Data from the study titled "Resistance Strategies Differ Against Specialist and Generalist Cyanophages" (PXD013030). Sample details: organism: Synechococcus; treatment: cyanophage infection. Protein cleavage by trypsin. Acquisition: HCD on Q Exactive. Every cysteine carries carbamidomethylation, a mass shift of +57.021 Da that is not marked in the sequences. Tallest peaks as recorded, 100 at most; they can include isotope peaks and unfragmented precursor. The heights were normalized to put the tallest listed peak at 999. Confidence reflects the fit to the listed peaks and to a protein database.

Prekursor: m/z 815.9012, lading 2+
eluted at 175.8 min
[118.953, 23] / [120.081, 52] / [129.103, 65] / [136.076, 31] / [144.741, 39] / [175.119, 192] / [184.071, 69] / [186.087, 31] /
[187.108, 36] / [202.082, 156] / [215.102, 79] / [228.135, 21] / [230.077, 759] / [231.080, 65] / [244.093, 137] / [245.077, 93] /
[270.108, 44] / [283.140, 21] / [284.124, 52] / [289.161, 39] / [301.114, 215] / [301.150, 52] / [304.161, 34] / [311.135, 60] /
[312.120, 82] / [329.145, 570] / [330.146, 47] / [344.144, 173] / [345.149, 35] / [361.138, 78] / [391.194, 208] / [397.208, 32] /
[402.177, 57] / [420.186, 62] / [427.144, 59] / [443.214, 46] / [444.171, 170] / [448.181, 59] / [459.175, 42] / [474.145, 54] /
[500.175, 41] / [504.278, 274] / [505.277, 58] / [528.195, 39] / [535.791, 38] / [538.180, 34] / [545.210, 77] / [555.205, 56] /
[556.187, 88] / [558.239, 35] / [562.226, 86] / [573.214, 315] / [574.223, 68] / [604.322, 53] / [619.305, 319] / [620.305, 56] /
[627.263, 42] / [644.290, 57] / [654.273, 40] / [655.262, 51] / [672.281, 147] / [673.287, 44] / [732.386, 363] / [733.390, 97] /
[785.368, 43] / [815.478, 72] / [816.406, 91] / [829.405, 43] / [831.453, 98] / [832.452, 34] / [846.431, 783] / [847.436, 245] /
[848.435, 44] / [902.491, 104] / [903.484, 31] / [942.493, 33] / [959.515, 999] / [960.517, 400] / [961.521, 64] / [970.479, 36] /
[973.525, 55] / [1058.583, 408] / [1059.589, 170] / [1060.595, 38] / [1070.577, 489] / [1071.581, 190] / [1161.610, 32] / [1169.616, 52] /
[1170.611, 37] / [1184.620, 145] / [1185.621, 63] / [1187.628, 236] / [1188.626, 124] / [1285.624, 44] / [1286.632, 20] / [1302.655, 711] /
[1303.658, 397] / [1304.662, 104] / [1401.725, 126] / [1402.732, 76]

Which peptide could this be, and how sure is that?
1. NDVDEVLNLDLSER	99%

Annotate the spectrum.
175.119 (y1+) | 187.108 (internal DV-CO) | 202.082 (a2+) | 215.102 (internal DV) | 228.135 (internal LN) | 230.077 (b2+) | 231.080 (b2+ isotope) | 245.077 (internal DE) | 301.150 (a3+) | 304.161 (y2+) | 311.135 (b3-H2O+) | 312.120 (b3-NH3+) | 329.145 (b3+) | 330.146 (b3+ isotope) | 344.144 (internal VDE) | 345.149 (internal VDE isotope) | 391.194 (y3+) | 427.144 (b4-NH3+) | 443.214 (internal VDEV) | 444.171 (b4+) | 459.175 (internal DVDE) | 504.278 (y4+) | 505.277 (y4+ isotope) | 555.205 (b5-H2O+) | 556.187 (b5-NH3+) | 573.214 (b5+) | 574.223 (b5+ isotope) | 619.305 (y5+) | 620.305 (y5+ isotope) | 644.290 (a6+) | 654.273 (b6-H2O+) | 655.262 (b6-NH3+) | 672.281 (b6+) | 673.287 (b6+ isotope) | 732.386 (y6+) | 733.390 (y6+ isotope) | 785.368 (b7+) | 829.405 (y7-NH3+) | 846.431 (y7+) | 847.436 (y7+ isotope) | 848.435 (y7+ 2nd isotope) | 942.493 (y8-NH3+) | 959.515 (y8+) | 960.517 (y8+ isotope) | 961.521 (y8+ 2nd isotope) | 1058.583 (y9+) | 1059.589 (y9+ isotope) | 1060.595 (y9+ 2nd isotope) | 1169.616 (y10-H2O+) | 1170.611 (y10-H2O+ isotope) | 1187.628 (y10+) | 1188.626 (y10+ isotope) | 1285.624 (y11-NH3+) | 1286.632 (y11-NH3+ isotope) | 1302.655 (y11+) | 1303.658 (y11+ isotope) | 1304.662 (y11+ 2nd isotope) | 1401.725 (y12+) | 1402.732 (y12+ isotope)